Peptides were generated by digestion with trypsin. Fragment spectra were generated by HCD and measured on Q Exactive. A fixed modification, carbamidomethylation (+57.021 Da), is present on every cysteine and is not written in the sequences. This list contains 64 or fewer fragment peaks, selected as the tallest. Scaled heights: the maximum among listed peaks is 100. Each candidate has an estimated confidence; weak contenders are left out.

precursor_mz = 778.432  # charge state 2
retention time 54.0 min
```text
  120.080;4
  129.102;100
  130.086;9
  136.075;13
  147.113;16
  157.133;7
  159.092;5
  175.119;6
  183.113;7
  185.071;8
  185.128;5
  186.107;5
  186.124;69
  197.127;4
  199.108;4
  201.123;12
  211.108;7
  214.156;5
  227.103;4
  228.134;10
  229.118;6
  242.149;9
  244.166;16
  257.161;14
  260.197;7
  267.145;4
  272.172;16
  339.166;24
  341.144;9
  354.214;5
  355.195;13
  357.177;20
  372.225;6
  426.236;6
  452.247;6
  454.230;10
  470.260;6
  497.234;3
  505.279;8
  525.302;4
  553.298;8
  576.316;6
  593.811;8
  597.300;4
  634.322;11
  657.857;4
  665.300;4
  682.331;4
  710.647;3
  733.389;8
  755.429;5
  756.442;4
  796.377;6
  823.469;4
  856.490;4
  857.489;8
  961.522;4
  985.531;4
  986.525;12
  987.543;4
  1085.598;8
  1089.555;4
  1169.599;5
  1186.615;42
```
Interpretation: IAGKPENIVENMIK
Confidence: 0.99
Intensity explained: 53%; Precursor neutral mass: 1554.849 Da
Fragment matches:
* 147.113 = y1
* 260.197 = y2
* 505.279 = y4
* 634.322 = y5
* 733.389 = y6
* 1089.555 = y9
* 1186.615 = y10
* 593.811 = y10^2+
* 657.857 = y11^2+
* 185.128 = b2
* 242.149 = b3
* 823.469 = b8
* 129.102 = y1-18
* 130.086 = y1-17
* 1169.599 = y10-17
* 157.133 = a2
* 214.156 = a3
* 257.161 = int. AGK
* 339.166 = int. ENI-18
* 341.144 = int. PEN
* 354.214 = int. AGKP
* 355.195 = int. KPE
* 357.177 = int. ENI
* 454.230 = int. PENI
* 553.298 = int. PENIV